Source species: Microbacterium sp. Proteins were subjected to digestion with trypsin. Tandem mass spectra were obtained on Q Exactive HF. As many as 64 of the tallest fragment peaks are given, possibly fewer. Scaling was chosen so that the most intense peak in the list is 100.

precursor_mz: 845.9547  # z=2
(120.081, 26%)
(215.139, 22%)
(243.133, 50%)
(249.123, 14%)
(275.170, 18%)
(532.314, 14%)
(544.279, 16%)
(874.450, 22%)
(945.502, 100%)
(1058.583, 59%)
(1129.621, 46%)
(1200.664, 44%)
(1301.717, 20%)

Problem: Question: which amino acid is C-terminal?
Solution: Lysine, written K.

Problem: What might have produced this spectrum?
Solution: ELFTAALADVQASVAGK
Estimated confidence: 0.99

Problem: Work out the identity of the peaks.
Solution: 120.08 is imm. F, 215.14 is a2, 243.13 is b2, 249.12 is internal FT, 275.17 is y3, 532.31 is y6, 544.28 is b5-H2O, 874.45 is y9, 945.50 is y10, 1058.58 is y11, 1129.62 is y12, 1200.66 is y13, 1301.72 is y14

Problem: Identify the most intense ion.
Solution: m/z: 945.502 | Ion: y10 | Description: the last 10 residues (ADVQASVAGK), charge 1+

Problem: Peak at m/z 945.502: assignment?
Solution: The peak at m/z 945.502 belongs to y10, i.e. the last 10 residues (ADVQASVAGK), charge 1+.

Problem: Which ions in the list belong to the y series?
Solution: y3, y6, y9, y10, y11, y12, y13 and y14.